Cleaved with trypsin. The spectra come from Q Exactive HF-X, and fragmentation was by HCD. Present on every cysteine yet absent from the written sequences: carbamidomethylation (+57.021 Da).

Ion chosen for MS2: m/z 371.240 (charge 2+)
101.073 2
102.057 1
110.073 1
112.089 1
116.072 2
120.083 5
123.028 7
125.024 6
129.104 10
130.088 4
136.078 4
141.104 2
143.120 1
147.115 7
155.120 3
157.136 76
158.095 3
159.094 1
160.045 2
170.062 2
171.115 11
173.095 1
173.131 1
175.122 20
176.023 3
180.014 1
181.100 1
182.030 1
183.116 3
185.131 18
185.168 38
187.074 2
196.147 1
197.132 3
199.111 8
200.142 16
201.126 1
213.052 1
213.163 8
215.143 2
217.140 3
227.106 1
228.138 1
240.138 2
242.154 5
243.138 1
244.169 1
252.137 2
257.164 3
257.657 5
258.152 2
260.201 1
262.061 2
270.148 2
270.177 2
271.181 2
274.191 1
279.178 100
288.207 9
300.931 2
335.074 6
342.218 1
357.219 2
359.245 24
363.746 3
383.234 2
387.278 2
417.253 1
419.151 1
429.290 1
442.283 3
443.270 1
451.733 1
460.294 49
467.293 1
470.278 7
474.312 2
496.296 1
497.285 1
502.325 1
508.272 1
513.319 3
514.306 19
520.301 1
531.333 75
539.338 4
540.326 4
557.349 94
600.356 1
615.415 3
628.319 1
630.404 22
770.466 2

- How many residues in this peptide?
  Its length is 7 residues.

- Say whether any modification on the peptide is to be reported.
  No, there is none to report.

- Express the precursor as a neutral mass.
  The value is 740.465 Da, the product of (m/z − 1.00728) and 2.

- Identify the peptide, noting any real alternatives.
  AIPTALR 0.95

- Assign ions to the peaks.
  imm. R-NH3 112.09
a2 157.14
y1-NH3 158.10
PT-CO internal 171.12
TA internal 173.10
y1 175.12
PT-H2O internal 181.10
b2 185.13
PT internal 199.11
PTA-H2O internal 252.14
PTA internal 270.15
y2-NH3 271.18
y5++ 279.18
y2 288.21
y3-NH3 342.22
y3 359.25
b4 383.23
y4-H2O 442.28
y4-NH3 443.27
y4 460.29
y5-H2O 539.34
y5-NH3 540.33
y5 557.35